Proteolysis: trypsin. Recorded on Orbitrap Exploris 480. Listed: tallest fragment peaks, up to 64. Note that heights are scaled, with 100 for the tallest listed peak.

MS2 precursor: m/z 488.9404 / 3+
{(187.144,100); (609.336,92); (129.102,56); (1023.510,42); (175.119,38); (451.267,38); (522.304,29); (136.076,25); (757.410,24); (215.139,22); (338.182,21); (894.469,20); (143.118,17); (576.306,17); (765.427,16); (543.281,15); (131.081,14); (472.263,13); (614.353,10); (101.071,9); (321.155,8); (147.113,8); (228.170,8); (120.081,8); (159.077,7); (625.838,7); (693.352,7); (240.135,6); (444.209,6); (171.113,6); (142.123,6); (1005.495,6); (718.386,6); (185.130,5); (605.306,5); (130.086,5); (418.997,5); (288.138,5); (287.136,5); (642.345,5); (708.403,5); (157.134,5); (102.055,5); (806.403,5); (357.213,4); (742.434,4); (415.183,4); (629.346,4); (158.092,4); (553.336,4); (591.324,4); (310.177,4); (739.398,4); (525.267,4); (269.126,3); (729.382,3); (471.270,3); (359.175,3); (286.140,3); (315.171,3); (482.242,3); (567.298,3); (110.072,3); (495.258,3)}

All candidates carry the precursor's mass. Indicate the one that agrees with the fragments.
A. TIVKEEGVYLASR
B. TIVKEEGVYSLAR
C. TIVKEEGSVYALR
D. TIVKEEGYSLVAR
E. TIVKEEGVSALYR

E
b and y ion matches: 10 for A, 10 for B, 11 for C, 9 for D and 14 for E.

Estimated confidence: 99%
Annotation: y1+ 175.119 | y2+ 338.182 | y3+ 451.267 | y4+ 522.304 | y5+ 609.336 | y6+ 708.403 | y7+ 765.427 | y8+ 894.469 | y9+ 1023.510 | y10++ 576.306 | y11++ 625.838 | b2+ 215.139 | b7+ 757.410 | b9++ 472.263 | y1-NH3+ 158.092 | y2-NH3+ 321.155 | y5-H2O+ 591.324 | y9-H2O+ 1005.495 | y10-H2O++ 567.298 | b5-H2O+ 553.336 | b7-H2O+ 739.398 | a2+ 187.144 | int. SA-CO 131.081 | int. AL-CO 157.134 | int. SA 159.077 | int. AL 185.130 | int. VK 228.170 | int. EGV 286.140 | int. VKE 357.213 | int. EEGV 415.183 | int. KEEG 444.209 | immonium E 102.055 | immonium Y 136.076